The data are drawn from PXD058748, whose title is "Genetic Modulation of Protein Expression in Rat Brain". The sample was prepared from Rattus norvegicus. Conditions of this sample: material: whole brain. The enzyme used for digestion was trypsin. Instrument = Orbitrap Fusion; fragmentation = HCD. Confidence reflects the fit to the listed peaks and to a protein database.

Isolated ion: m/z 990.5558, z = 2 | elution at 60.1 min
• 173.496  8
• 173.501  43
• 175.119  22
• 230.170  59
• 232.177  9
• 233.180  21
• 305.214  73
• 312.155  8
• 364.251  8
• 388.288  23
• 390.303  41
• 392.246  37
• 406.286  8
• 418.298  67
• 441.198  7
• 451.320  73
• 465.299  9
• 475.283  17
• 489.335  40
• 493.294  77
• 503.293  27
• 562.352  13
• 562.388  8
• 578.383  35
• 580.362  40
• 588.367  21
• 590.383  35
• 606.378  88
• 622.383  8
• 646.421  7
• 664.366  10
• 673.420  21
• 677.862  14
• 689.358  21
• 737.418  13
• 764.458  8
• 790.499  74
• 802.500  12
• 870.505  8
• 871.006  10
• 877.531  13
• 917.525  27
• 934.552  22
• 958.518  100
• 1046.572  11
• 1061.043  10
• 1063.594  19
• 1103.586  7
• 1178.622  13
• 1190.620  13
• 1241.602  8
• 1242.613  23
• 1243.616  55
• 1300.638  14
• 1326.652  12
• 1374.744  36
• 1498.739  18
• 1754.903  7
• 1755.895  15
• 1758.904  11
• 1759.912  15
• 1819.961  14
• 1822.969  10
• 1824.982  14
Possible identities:
- [+304.2071]-STLPVDEGSPLEK[+304.2071] - 99%
Chemical formula: C75[13C]14H148N16[15N]4O29; Monoisotopic mass: 1979.1072 Da; Mass error: -5.1 ppm; Share of listed intensity explained: 47%; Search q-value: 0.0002; Species: Rattus norvegicus; Observed mass: 1979.097 Da; Residues the ladder does not order: P4-V5, P10-L11
Assigned peaks:
451.320,y1
580.362,y2
790.499,y4
877.531,y5
934.552,y6
1063.594,y7
1178.622,y8
1374.744,y10
392.246,b1
493.294,b2
606.378,b3
802.500,b5
917.525,b6
1046.572,b7
1103.586,b8
1190.620,b9
562.352,y2-H2O
475.283,b2-H2O
588.367,b3-H2O
364.251,a1
465.299,a2
578.383,a3
312.155,internal PVD
441.198,internal PVDE
305.214,cleaved tag